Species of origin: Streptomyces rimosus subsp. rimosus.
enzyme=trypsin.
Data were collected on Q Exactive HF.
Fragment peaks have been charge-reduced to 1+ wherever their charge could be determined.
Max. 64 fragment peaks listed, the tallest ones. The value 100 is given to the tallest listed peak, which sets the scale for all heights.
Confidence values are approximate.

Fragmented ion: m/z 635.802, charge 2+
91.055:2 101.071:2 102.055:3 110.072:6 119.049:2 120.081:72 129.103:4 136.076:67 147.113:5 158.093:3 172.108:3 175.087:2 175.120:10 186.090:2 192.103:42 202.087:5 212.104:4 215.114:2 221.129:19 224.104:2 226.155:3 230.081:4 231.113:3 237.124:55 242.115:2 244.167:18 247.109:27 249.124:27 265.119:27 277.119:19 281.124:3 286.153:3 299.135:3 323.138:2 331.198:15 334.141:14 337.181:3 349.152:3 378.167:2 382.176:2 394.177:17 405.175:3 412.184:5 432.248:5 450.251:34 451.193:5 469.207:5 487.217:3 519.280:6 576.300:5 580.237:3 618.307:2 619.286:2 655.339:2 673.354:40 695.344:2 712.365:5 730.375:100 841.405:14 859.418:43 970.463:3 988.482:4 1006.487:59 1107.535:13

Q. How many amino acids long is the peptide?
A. It has 12 residues.

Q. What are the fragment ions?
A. 147.113 is y1 +K, 244.167 is y2 +P, 331.198 is y3 +S, 432.248 is y4 +T, 519.280 is y5 +S, 576.300 is y6 +G, 673.354 is y7 +P, 337.181 is y7 2+, 730.375 is y8 +G, 859.418 is y9 +E, 1006.487 is y10 +F, 1107.535 is y11 +T, 265.119 is b2 +YT, 412.184 is b3 +F, 129.103 is y1-H2O, 226.155 is y2-H2O, 655.339 is y7-H2O, 712.365 is y8-H2O, 841.405 is y9-H2O, 988.482 is y10-H2O, 247.109 is b2-H2O, 394.177 is b3-H2O, 580.237 is b5-H2O, 237.124 is a2, 212.104 is internal GPG, 221.129 is internal TF-CO, 224.104 is internal PGS-H2O, 231.113 is internal TF-H2O, 242.115 is internal PGS, 249.124 is internal TF, 277.119 is internal FE, 299.135 is internal GPGS, 334.141 is internal FEG, 378.167 is internal TFE, 102.055 is Imm-E, 120.081 is Imm-F, 136.076 is Imm-Y

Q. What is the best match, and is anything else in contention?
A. YTFEGPGSTSPK (confidence 99%)

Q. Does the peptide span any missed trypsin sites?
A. Missed cleavages: none.

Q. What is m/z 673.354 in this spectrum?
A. That peak, m/z 673.354, is y7: the last 7 residues (PGSTSPK), charge 1+.